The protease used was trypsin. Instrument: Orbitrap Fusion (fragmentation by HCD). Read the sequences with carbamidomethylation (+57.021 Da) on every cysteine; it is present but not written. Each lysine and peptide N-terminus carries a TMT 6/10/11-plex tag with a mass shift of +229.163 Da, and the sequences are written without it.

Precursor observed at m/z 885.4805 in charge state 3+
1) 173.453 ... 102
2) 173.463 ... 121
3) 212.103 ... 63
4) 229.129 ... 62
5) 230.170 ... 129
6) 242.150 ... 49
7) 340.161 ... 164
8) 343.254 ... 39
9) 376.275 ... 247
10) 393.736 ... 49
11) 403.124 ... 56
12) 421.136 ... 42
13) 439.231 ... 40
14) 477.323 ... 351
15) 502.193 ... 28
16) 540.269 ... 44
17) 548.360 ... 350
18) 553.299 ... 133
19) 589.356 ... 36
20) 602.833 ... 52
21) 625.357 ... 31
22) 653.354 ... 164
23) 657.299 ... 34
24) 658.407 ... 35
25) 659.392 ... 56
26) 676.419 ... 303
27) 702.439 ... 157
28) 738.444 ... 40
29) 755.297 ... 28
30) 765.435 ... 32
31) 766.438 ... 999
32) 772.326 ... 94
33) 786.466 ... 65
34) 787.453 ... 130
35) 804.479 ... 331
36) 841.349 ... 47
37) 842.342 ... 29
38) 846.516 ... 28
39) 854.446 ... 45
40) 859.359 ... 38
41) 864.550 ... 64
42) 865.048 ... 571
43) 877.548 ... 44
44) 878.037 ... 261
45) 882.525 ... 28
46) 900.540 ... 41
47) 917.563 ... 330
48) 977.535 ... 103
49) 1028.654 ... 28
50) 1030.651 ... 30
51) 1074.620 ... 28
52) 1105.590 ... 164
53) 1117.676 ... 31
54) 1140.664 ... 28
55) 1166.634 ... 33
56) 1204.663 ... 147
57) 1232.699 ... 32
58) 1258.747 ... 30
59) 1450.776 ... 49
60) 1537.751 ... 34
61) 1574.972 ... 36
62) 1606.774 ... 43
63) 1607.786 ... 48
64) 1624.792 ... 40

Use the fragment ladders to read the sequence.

Precursor (3+) at m/z 885.4805: neutral mass 2653.420 Da.

The y ladder begins at 19.018 (water plus a proton) and is read from the C-terminus:
y1 376.275: +357.257 = K(+229.16)
y2 477.323: +101.048 = T
y3 548.360: +71.037 = A
y4 676.419: +128.059 = Q
y5 804.479: +128.060 = Q
y6 917.563: +113.084 = L/I
y7 1030.651: +113.088 = L/I
y8 1117.676: +87.025 = S
y9 1232.699: +115.023 = D
y ion 1450.776: +218.077 = a gap that could be A + M(+15.99), or M + S
Last y ion to MH+: 1203.65 = an unassigned stretch

Here is the b series, read from the N-terminus and starting from a proton (1.007):
b2 540.269: +539.262 = a gap that could be M(+15.99) + Y, after taking off the terminal +229.16
b3 653.354: +113.085 = L/I
b4 766.438: +113.084 = L/I
b6 977.535: +211.097 = a gap that could be N + P
b7 1105.590: +128.055 = Q
b8 1204.663: +99.073 = V
b ion 1537.751: +333.088 = an unassigned stretch
b ion 1624.792: +87.041 = S

Putting the steps together: {539.262}LL{211.097}QV{218.077}DSLLQQATK. This is not a full sequence. Read L as L or I.

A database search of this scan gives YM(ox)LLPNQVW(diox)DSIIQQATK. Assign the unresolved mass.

(tmt)-YM(ox) weighs 539.262, for the gap of 539.262.
PN weighs 211.096, for the gap of 211.097.
W(diox) weighs 218.069, for the gap of 218.077.
Calculated mass 2653.419 Da; observed 2653.420 Da.

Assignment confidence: 0.90
Matched peaks:
ion	m/z
b4	766.438
y2	477.323
y3	548.360
y5	804.479
y6	917.563
y4	676.419
y1	376.275
b3	653.354
internal PNQ	340.161
b7	1105.590
b4-CH4SO	702.439
b8	1204.663
y5-NH3	787.453
tag ion	230.170
b6	977.535
internal PNQVW(diox)D	772.326
y5-H2O	786.466
internal PN	212.103
internal W(diox)DS-H2O	403.124
y4-NH3	659.392
y10	1450.776
internal IQ	242.150
y5-H2O²⁺	393.736
b11-H2O M+1	1607.786
b2	540.269
b11-H2O	1606.774
internal W(diox)DS	421.136
y6-NH3	900.540
a4	738.444
b11	1624.792
internal PNQV	439.231
b3-CH4SO	589.356
y4-H2O	658.407
internal PNQVW(diox)	657.299
b10	1537.751
y9	1232.699
a3	625.357
y8	1117.676
y7	1030.651
b8-CH4SO	1140.664